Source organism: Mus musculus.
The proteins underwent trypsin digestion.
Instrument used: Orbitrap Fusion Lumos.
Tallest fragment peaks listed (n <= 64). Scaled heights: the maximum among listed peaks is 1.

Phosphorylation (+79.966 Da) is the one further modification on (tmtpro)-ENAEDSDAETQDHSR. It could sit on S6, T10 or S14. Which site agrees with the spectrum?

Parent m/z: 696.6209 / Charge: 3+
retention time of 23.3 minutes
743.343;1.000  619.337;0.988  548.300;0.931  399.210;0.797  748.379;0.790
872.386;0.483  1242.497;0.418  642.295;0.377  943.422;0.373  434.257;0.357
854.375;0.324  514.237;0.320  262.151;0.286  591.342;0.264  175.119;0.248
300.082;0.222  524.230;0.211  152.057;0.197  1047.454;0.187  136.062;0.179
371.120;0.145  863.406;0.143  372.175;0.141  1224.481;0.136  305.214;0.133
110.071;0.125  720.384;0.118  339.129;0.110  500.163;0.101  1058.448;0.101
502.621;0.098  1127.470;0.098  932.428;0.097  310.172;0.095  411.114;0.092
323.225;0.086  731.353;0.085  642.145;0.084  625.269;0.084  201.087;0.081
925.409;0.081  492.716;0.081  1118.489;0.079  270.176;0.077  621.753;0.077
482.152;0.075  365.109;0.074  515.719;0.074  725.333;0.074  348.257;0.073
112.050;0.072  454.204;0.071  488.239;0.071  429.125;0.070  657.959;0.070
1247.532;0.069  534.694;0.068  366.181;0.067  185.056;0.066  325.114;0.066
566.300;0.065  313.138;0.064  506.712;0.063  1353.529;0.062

The modification is placed on S6, which gives (tmtpro)-ENAEDS(ph)DAETQDHSR. Compatible with y6 at 743.343, y7 at 872.386 and y8 at 943.422: S6. Not compatible: T10. The ions y3 at 399.210, y6 at 743.343 and y7 at 872.386 fit S6 and not S14.

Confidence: confident, 99%
Fragment annotation: {"175.12": "y1", "262.15": "y2", "399.21": "y3", "514.24": "y4", "642.30": "y5", "743.34": "y6", "372.18": "y6(2+)", "872.39": "y7", "943.42": "y8", "1058.45": "y9", "434.26": "b1", "548.30": "b2", "619.34": "b3", "748.38": "b4", "863.41": "b5", "625.27": "y5-NH3", "313.14": "y5-NH3(2+)", "725.33": "y6-H2O", "854.38": "y7-H2O", "925.41": "y8-H2O", "1127.47": "y10-H3PO4", "1242.50": "y11-H3PO4", "621.75": "y11-H3PO4(2+)", "731.35": "b4-NH3", "932.43": "b6-H3PO4", "1047.45": "b7-H3PO4", "1118.49": "b8-H3PO4", "1247.53": "b9-H3PO4", "591.34": "a3", "720.38": "a4", "201.09": "int. AE", "110.07": "immonium H", "305.21": "tag ion"}